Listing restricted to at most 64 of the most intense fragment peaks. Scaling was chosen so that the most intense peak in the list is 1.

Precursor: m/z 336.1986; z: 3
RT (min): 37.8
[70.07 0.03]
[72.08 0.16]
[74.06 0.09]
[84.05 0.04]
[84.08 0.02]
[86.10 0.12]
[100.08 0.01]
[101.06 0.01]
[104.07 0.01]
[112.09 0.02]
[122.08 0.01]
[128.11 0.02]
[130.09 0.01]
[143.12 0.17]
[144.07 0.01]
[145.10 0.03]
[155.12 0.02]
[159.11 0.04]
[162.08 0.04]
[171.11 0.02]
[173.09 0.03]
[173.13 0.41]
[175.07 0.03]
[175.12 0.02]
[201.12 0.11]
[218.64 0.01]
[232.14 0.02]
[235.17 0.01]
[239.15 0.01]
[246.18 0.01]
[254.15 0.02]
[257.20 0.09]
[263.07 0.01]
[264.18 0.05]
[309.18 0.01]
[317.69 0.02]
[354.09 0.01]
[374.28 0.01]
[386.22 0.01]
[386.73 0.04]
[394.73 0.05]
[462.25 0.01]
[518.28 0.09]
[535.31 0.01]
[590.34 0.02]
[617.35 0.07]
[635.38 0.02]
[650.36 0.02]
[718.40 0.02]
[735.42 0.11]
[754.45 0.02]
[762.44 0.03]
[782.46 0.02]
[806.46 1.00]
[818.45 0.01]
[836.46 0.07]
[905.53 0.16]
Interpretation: TVATVFRGR
Posterior probability: 99%
Modifications: none | Elemental formula: C44H75N15O12 | Monoisotopic mass: 1005.5720 Da | Error: +2.0 ppm | Explained intensity: 73% | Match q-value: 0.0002 | Taxon: Homo sapiens | Neutral mass: 1005.574 Da | Residues whose order the peaks leave open: F6-R7
Fragment matches:
[70.07 0.03] n/a
[72.08 0.16] immonium V
[74.06 0.09] a1+
[84.05 0.04] n/a
[84.08 0.02] n/a
[86.10 0.12] n/a
[100.08 0.01] n/a
[101.06 0.01] n/a
[104.07 0.01] n/a
[112.09 0.02] immonium R-NH3
[122.08 0.01] n/a
[128.11 0.02] n/a
[130.09 0.01] n/a
[143.12 0.17] VA-CO internal
[144.07 0.01] n/a
[145.10 0.03] AT-CO internal
[155.12 0.02] n/a
[159.11 0.04] n/a
[162.08 0.04] n/a
[171.11 0.02] VA internal
[173.09 0.03] AT internal
[173.13 0.41] a2+
[175.07 0.03] n/a
[175.12 0.02] y1+
[201.12 0.11] b2+
[218.64 0.01] n/a
[232.14 0.02] y2+
[235.17 0.01] n/a
[239.15 0.01] n/a
[246.18 0.01] n/a
[254.15 0.02] b3-H2O+
[257.20 0.09] n/a
[263.07 0.01] n/a
[264.18 0.05] n/a
[309.18 0.01] y5-NH3++
[317.69 0.02] y5++
[354.09 0.01] n/a
[374.28 0.01] n/a
[386.22 0.01] n/a
[386.73 0.04] n/a
[394.73 0.05] y7-H2O++
[462.25 0.01] n/a
[518.28 0.09] y4-NH3+
[535.31 0.01] y4+
[590.34 0.02] n/a
[617.35 0.07] y5-NH3+
[635.38 0.02] n/a
[650.36 0.02] n/a
[718.40 0.02] y6-NH3+
[735.42 0.11] y6+
[754.45 0.02] n/a
[762.44 0.03] n/a
[782.46 0.02] n/a
[806.46 1.00] y7+
[818.45 0.01] n/a
[836.46 0.07] n/a
[905.53 0.16] y8+

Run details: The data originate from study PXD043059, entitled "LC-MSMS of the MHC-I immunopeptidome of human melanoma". The sample under study is from Homo sapiens. Experimental condition: extract: MHC class I immunoprecipitated peptides. No protease digestion was performed before the peptides were measured. Source instrument: orbitrap.